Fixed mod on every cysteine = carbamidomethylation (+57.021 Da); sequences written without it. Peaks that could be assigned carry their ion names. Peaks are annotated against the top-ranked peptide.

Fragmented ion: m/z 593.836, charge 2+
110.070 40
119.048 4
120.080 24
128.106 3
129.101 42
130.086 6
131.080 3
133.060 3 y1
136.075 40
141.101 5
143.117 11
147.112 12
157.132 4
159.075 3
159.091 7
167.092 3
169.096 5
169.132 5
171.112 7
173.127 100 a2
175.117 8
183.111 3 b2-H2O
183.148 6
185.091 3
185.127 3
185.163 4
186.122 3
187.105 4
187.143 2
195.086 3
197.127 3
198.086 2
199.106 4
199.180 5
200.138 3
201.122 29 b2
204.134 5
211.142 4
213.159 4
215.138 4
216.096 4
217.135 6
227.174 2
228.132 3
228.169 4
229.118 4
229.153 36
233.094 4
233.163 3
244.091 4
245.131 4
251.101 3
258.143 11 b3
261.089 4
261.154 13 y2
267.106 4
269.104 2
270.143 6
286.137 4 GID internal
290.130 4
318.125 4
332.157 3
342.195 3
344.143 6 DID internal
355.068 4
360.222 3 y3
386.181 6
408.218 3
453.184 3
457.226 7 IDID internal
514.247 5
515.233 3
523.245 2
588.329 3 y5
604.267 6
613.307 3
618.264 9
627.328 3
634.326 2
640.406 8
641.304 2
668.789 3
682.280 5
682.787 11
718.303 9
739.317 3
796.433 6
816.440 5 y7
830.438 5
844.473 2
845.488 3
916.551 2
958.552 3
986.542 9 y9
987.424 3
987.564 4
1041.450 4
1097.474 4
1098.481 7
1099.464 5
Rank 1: SLGIDIDLVKN (firm, 99%)
Theoretical neutral mass: 1185.6605 Da | Explained intensity: 27% | Bonds covered: 7 of 10 | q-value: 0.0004

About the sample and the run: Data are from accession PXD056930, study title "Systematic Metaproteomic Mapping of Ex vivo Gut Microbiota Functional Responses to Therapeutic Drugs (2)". Recorded for this sample: organism: human gut metagenome; material: feces (ex vivo cultured gut microbiota). Proteolytic enzyme: trypsin. Fragmentation was carried out by HCD, with Orbitrap Exploris 480 as the instrument.